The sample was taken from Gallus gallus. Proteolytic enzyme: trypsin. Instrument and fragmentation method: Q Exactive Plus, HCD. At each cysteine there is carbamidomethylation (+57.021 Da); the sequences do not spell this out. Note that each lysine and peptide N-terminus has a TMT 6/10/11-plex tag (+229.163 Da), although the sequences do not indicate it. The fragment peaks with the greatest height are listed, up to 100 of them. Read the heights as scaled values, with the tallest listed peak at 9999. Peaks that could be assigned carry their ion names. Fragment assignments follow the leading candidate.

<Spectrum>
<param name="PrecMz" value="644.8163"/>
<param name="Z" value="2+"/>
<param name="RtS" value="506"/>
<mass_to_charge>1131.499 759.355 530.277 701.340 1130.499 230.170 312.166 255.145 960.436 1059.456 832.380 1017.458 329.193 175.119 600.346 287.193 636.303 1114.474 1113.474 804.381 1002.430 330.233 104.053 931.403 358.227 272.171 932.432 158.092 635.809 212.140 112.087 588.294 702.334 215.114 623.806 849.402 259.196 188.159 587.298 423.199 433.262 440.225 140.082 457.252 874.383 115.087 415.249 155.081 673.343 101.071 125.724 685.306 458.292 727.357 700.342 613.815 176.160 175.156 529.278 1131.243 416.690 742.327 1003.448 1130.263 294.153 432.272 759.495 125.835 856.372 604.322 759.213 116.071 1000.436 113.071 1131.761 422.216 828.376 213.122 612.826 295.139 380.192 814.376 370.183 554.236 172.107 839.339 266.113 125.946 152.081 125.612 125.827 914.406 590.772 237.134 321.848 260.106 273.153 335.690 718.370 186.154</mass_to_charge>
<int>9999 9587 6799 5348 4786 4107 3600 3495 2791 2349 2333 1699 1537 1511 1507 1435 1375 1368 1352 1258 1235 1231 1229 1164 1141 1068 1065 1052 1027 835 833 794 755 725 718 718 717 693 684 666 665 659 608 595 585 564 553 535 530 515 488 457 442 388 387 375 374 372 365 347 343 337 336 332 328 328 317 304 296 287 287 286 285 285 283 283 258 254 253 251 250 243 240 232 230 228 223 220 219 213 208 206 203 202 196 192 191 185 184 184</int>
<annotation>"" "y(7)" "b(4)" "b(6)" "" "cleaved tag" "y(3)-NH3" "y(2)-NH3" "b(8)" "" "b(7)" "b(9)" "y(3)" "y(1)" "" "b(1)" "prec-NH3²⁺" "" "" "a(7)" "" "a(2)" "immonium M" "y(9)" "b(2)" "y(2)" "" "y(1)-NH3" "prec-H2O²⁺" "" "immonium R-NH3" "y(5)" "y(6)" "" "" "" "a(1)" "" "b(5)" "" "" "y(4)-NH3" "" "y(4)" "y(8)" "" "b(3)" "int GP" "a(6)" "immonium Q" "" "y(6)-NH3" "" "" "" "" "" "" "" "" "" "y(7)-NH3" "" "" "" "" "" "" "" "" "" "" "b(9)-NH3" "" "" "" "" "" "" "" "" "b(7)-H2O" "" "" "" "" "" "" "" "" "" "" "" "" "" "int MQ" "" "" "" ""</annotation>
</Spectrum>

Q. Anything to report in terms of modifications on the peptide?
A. Yes: deamidation on N4.

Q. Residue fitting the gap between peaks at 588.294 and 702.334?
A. Taking the difference yields 114.040, in agreement with asparagine (N), residue mass 114.043.

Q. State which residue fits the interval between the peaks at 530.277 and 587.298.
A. Taking the difference yields 57.021, in agreement with glycine (G), residue mass 57.021.

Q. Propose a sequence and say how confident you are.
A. GAGN[+0.9840]GNMQGPR
Assignment confidence: near certain